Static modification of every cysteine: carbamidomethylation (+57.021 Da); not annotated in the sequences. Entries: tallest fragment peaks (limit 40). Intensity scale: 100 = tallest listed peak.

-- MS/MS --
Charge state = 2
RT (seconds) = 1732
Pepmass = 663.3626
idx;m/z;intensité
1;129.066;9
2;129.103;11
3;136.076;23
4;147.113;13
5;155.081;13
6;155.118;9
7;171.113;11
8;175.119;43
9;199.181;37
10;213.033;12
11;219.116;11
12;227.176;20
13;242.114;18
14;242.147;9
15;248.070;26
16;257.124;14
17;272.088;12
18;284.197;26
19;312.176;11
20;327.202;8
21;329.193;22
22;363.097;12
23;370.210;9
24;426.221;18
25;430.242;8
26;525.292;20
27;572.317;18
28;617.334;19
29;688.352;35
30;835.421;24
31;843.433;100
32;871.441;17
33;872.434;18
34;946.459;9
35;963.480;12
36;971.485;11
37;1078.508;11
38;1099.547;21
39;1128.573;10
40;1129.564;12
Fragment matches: 175.119 y1 +R; 617.334 y5; 843.433 y7 +PE; 971.485 y8 +Q; 1099.547 y10 +GA; 227.176 b2 +LL; 284.197 b3 +G; 199.181 a2; 242.147 LGA internal; 257.124 GAQ internal; 370.210 LGAQ internal
Assignment: LLGAQPESQQVR
How sure: very high
Alternative assignments: none close
Modified residues: none
Intensity explained: 42%
Bonds covered: 6 of 11
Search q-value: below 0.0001
Organism: Proteus mirabilis
Measured neutral mass: 1324.711 Da

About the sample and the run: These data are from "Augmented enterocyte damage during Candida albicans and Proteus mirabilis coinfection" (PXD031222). The study covers Candida albicans and Proteus mirabilis HI4320. Cleavage enzyme: trypsin. Instrument of acquisition: Q Exactive HF.